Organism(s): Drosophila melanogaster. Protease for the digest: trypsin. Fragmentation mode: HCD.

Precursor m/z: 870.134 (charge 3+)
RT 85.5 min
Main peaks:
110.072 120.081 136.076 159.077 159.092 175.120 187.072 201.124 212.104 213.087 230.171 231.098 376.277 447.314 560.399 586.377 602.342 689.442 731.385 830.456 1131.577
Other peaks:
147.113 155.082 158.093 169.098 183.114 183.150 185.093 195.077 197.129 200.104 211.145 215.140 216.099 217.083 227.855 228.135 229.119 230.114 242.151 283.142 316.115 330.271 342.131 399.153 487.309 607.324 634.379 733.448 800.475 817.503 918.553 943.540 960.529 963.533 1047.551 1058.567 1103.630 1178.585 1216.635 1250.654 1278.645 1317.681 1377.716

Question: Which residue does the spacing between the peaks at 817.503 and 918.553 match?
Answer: Between the peaks lies a gap of 101.050, matching threonine (T), for which the residue mass is 101.048.

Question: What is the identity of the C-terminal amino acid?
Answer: K = lysine.

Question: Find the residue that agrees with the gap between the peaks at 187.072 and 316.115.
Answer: The peaks are 129.043 apart, matching glutamate (E) with residue mass 129.043.

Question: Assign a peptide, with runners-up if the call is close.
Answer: {"DAETEVEK(tmt)FVQANTQELAK(tmt)": "99%"}

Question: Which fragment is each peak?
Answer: 120.081 is imm F; 159.077 is a2; 187.072 is b2; 230.171 is cleaved tag; 316.115 is b3; 376.277 is y1; 399.153 is b4-H2O; 447.314 is y2; 560.399 is y3; 586.377 is internal VEK(tmt); 634.379 is internal EK(tmt)F; 689.442 is y4; 733.448 is internal VEK(tmt)F; 800.475 is y5-NH3; 817.503 is y5; 918.553 is y6; 1103.630 is y8; 1131.577 is b8; 1250.654 is a9; 1278.645 is b9; 1377.716 is b10

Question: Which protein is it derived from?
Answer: Serrate RNA effector molecule homolog (Ars2, Q9V9K7), residues 791 to 809 (shared; other genes: 1).

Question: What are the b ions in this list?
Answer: b2, b3, b8, b9 and b10.